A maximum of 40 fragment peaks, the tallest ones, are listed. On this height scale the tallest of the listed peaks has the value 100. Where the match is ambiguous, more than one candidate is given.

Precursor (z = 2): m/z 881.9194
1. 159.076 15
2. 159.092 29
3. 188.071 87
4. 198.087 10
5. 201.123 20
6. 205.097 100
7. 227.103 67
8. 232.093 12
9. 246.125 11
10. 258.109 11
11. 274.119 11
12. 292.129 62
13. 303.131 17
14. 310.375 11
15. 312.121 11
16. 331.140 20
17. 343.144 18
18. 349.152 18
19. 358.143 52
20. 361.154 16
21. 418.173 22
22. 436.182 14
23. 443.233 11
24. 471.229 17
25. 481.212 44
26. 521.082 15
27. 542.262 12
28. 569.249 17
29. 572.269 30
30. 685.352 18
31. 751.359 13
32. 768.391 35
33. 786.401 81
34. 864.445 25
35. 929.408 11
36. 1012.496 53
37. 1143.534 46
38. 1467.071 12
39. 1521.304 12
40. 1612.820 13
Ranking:
1. KQEADLTPEMIASGSW (99%)
Chemical formula: C76H119N19O27S
Theoretical neutral mass: 1761.8244 Da
Backbone bonds with an ion: 9 of 15
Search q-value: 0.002
Protein match: phenylalanine--tRNA ligase (fars-1, Q9GYS8)
Residues: 243-258
Neutral mass: 1761.824 Da
Residues whose order the peaks leave open: K1-D5, P8-E9, I11-A12
Interpreted peaks:
1. 159.076 15 = AS internal
2. 159.092 29 = immonium W
3. 188.071 87 = n/a
4. 198.087 10 = n/a
5. 201.123 20 = n/a
6. 205.097 100 = y1
7. 227.103 67 = PE internal
8. 232.093 12 = SGS internal
9. 246.125 11 = n/a
10. 258.109 11 = QE internal
11. 274.119 11 = y2-H2O
12. 292.129 62 = y2
13. 303.131 17 = ASGS internal
14. 310.375 11 = n/a
15. 312.121 11 = n/a
16. 331.140 20 = y3-H2O
17. 343.144 18 = n/a
18. 349.152 18 = y3
19. 358.143 52 = PEM internal
20. 361.154 16 = n/a
21. 418.173 22 = y4-H2O
22. 436.182 14 = y4
23. 443.233 11 = n/a
24. 471.229 17 = PEMI internal
25. 481.212 44 = n/a
26. 521.082 15 = n/a
27. 542.262 12 = PEMIA internal
28. 569.249 17 = n/a
29. 572.269 30 = b5
30. 685.352 18 = b6
31. 751.359 13 = n/a
32. 768.391 35 = b7-H2O
33. 786.401 81 = b7
34. 864.445 25 = n/a
35. 929.408 11 = n/a
36. 1012.496 53 = b9
37. 1143.534 46 = b10
38. 1467.071 12 = n/a
39. 1521.304 12 = n/a
40. 1612.820 13 = n/a

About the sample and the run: The sample is from Caenorhabditis elegans. Sample details: strain: syp-4::ha(ie29); gfp::cosa-1(meIs8); genotype: HA-tagged SYP-4, GFP-tagged COSA-1; material: meiotic nuclei from germline; time: young adult (48 hours after L1); medium: peptone-enriched nematode growth medium with E. coli OP50; treatment: bait: anti-HA antibody (SYP-4::HA); extract: anti-HA immunoprecipitation, in-gel digestion. Digest: chymotrypsin.